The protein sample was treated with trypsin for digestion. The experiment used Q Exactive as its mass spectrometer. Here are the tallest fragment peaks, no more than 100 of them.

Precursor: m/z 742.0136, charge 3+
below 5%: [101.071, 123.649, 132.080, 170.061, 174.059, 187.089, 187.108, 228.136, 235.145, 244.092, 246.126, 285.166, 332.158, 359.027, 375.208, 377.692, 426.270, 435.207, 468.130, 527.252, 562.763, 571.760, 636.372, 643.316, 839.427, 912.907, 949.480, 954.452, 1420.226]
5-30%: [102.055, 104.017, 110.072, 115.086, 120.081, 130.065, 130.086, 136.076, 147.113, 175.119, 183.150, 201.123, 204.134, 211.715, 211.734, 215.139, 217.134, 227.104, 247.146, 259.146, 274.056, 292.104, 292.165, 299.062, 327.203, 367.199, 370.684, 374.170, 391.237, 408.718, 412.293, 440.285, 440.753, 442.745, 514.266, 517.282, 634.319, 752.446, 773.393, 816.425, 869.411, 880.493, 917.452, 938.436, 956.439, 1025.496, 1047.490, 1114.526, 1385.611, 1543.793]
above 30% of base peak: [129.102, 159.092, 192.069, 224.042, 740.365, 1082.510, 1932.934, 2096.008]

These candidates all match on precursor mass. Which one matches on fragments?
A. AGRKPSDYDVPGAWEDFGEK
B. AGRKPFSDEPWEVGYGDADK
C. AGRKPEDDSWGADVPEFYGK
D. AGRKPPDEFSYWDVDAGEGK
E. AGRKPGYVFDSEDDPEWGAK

Option C. For the b and y ions, the match counts are 3 for A, 3 for B, 19 for C, 4 for D and 3 for E.

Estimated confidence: secure, 99%
Annotation: a2 (101.071), imm(E) (102.055), imm(F) (120.081), y1-H2O (129.102), y1-NH3 (130.086), imm(Y) (136.076), y1 (147.113), imm(W) (159.092), y2-NH3 (187.108), y2 (204.134), int. GAD (244.092), b5-NH3++ (247.146), b3 (285.166), y3 (367.199), y6++ (370.684), int. PEF (374.170), b7++ (377.692), b8++ (435.207), y4 (514.266), b10-H2O++ (562.763), b10++ (571.760), y5 (643.316), y6 (740.365), y7 (839.427), b8 (869.411), b9-H2O (938.436), y8 (954.452), b9 (956.439), y9 (1025.496), y10 (1082.510), b13 (1385.611), y18 (2096.008)